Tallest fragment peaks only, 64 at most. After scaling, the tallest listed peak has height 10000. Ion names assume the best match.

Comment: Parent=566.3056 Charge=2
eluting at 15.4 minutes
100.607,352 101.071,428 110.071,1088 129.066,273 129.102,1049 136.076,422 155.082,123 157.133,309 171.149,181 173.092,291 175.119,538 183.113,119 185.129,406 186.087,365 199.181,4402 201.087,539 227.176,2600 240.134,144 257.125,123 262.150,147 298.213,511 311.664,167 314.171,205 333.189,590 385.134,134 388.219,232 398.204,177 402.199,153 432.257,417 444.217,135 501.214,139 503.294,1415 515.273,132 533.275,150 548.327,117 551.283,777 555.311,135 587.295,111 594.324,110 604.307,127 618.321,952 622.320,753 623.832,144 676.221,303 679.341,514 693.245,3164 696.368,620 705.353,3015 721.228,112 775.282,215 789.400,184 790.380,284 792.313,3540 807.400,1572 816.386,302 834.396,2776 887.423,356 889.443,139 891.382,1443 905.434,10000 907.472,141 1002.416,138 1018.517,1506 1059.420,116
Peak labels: 157.133 is internal LA-CO | 173.092 is internal AE-CO | 175.119 is y1 | 185.129 is internal LA | 199.181 is a2 | 201.087 is internal AE | 227.176 is b2 | 262.150 is y2 | 298.213 is b3 | 314.171 is internal LAE | 333.189 is y3 | 432.257 is y4 | 444.217 is y9-H2O^2 | 503.294 is y5 | 618.321 is y6 | 705.353 is y7 | 816.386 is y8-H2O | 834.396 is y8 | 887.423 is y9-H2O | 905.434 is y9 | 1018.517 is y10
Peptide candidates: {"ILAESDAVASR": "99%"}
Mods: none
Monoisotopic mass: 1130.5932 Da
From protein: Excinuclease ABC C subunit domain protein (Amuc_1237, B2URH7)
Protein positions: 320-330
Order not shown by the fragments: none

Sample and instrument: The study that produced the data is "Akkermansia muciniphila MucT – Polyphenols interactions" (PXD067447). The sample was prepared from Akkermansia muciniphila ATCC BAA-835. Sample details: strain: MucT (ATCC BAA-835); material: cells; medium: basal medium; treatment: vehicle control; time: 12 h. Proteins were proteolysed with trypsin. MS2 spectra: HCD, acquired on Orbitrap Exploris 480.